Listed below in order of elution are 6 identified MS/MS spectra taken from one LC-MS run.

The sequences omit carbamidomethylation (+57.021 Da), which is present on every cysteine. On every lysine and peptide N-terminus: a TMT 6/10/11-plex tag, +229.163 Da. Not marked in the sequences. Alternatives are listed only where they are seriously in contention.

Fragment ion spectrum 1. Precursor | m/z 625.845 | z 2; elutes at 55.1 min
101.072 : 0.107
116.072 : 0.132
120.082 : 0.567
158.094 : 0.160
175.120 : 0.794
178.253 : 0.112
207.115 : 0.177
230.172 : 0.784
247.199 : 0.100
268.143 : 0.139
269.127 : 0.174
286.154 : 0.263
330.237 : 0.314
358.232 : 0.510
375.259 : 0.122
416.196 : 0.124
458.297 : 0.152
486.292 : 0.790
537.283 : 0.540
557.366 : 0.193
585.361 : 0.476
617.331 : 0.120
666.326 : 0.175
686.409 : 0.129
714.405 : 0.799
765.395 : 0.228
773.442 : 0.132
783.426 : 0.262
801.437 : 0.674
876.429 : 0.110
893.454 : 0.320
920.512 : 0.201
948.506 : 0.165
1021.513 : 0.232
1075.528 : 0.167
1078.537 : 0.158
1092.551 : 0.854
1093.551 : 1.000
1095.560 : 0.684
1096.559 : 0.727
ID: QQVESFQR
Est. probability: 0.99
Modified residues: only the fixed ones
What each peak is: immonium Q at 101.072; immonium F at 120.082; y1-NH3 at 158.094; y1 at 175.120; intact tag at 230.172; y2-NH3 at 286.154; a1 at 330.237; b1 at 358.232; a2 at 458.297; b2 at 486.292; y4 at 537.283; a3 at 557.366; b3 at 585.361; precursor-NH3^2 at 617.331; y5 at 666.326; a4 at 686.409; b4 at 714.405; y6 at 765.395; a5 at 773.442; b5-H2O at 783.426; b5 at 801.437; y7-NH3 at 876.429; y7 at 893.454; a6 at 920.512; b6 at 948.506

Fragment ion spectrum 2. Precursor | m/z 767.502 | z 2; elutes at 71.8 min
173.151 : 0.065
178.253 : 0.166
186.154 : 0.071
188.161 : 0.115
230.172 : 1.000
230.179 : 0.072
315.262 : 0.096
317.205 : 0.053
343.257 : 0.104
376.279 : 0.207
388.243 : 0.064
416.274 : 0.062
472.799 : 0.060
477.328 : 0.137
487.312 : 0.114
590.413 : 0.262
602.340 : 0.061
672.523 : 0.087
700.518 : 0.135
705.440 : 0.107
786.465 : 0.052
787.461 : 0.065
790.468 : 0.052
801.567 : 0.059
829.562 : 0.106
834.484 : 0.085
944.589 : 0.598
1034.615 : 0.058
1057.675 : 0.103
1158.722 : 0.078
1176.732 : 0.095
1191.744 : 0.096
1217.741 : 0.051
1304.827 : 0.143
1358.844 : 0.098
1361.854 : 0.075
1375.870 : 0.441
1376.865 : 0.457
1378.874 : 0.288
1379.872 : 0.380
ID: LKEDLTK
Est. probability: 0.99
Modified residues: only the fixed ones
What each peak is: intact tag at 230.172; a1 at 315.262; b1 at 343.257; y1 at 376.279; b4^2 at 472.799; y2 at 477.328; y3 at 590.413; internal KED at 602.340; a2 at 672.523; b2 at 700.518; y4 at 705.440; a3 at 801.567; b3 at 829.562; y5 at 834.484; b4 at 944.589; b5 at 1057.675; b6 at 1158.722; y6 at 1191.744

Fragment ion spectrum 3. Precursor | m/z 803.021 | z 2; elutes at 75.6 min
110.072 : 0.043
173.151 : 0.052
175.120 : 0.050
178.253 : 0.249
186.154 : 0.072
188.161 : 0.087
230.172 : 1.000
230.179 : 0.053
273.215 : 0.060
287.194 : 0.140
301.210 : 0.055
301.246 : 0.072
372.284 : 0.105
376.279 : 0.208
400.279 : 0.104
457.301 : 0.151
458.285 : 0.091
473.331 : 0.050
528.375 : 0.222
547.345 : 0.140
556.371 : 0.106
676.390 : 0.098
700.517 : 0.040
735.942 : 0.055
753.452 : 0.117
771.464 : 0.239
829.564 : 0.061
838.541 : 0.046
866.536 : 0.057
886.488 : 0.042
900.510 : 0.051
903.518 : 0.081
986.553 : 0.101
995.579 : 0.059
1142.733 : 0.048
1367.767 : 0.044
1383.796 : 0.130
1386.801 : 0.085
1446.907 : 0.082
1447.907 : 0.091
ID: LKELAESK
Est. probability: 0.90
Modified residues: only the fixed ones
What each peak is: intact tag at 230.172; y1 at 376.279; b2 at 700.517; b3 at 829.564; b6 at 1142.733

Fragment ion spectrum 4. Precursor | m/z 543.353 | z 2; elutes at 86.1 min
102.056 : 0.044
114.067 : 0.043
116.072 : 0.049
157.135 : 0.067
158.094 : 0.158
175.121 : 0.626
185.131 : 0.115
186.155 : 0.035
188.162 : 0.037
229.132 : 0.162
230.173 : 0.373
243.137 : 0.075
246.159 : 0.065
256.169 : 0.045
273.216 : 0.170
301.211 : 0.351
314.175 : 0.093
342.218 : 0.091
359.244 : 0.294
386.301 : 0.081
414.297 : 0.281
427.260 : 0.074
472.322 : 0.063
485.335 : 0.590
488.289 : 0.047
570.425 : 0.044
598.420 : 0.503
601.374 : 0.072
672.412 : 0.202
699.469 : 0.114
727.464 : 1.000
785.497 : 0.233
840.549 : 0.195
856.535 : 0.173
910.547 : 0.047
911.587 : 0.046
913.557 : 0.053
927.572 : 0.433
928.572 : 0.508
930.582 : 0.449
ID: AIALELAR
Est. probability: 0.99
Modified residues: only the fixed ones
What each peak is: immonium E at 102.056; internal IA-CO at 157.135; y1-NH3 at 158.094; y1 at 175.121; internal IA at 185.131; y2-NH3 at 229.132; intact tag at 230.173; internal LE at 243.137; y2 at 246.159; a1 at 273.216; b1 at 301.211; internal ALE at 314.175; y3-NH3 at 342.218; y3 at 359.244; a2 at 386.301; b2 at 414.297; internal IALE at 427.260; b3 at 485.335; y4 at 488.289; a4 at 570.425; b4 at 598.420; y5 at 601.374; y6 at 672.412; a5 at 699.469; b5 at 727.464; y7 at 785.497; b6 at 840.549; b7 at 911.587

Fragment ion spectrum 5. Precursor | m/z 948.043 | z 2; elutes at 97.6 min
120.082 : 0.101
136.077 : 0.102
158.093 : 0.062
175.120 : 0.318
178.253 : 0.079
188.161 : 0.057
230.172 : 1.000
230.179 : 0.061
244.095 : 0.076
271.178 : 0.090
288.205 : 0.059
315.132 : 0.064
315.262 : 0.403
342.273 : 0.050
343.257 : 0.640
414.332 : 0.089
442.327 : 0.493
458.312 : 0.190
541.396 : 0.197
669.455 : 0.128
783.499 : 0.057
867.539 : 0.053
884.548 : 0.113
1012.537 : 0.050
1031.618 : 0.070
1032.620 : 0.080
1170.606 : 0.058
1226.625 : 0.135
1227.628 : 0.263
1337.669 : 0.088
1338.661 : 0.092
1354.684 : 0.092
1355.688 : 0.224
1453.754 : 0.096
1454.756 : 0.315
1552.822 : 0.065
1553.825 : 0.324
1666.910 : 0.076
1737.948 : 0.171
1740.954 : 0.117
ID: IVVQGGTFYNEAVLR
Est. probability: 0.99
Modified residues: only the fixed ones
What each peak is: immonium F at 120.082; immonium Y at 136.077; y1-NH3 at 158.093; y1 at 175.120; intact tag at 230.172; internal NE at 244.095; y2-NH3 at 271.178; y2 at 288.205; internal NEA at 315.132; a1 at 315.262; b1 at 343.257; a2 at 414.332; b2 at 442.327; y4 at 458.312; b3 at 541.396; b4 at 669.455; b6 at 783.499; b7 at 884.548; b8 at 1031.618; b8 isotope at 1032.620; y11 at 1226.625; y12-NH3 at 1337.669; y12-NH3 isotope at 1338.661; y12 at 1354.684; y13 at 1453.754; y14 at 1552.822

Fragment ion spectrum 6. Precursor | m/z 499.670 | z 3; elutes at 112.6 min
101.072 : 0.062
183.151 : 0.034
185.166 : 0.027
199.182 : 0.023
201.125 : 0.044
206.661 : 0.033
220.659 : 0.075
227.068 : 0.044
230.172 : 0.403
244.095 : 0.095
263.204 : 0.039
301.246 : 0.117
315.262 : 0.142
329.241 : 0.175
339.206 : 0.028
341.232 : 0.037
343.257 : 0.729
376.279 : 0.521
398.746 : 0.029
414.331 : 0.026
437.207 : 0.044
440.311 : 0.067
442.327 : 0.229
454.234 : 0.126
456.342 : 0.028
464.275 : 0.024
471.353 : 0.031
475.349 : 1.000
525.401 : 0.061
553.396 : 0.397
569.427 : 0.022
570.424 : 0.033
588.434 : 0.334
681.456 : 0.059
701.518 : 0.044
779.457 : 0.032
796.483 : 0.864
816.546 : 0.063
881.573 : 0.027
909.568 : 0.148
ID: IPLQDLIVK
Est. probability: 0.99
Modified residues: only the fixed ones
What each peak is: immonium Q at 101.072; intact tag at 230.172; internal QD at 244.095; a1 at 315.262; internal PLQ at 339.206; b1 at 343.257; y1 at 376.279; b2 at 440.311; internal PLQD at 454.234; y2 at 475.349; a3 at 525.401; b3 at 553.396; y3-H2O at 570.424; y3 at 588.434; b4 at 681.456; y4 at 701.518; b5-NH3 at 779.457; b5 at 796.483; y5 at 816.546; a6 at 881.573; b6 at 909.568

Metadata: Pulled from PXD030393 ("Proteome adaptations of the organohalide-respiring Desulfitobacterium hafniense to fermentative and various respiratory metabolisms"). Sampled organism(s): Desulfitobacterium hafniense DCB-2. Recorded for this sample: strain: DCB-2; material: cells; extract: OFF-Gel peptide fraction; fraction: 07. Proteolysis was carried out with trypsin. Measured on Orbitrap Fusion Lumos (HCD).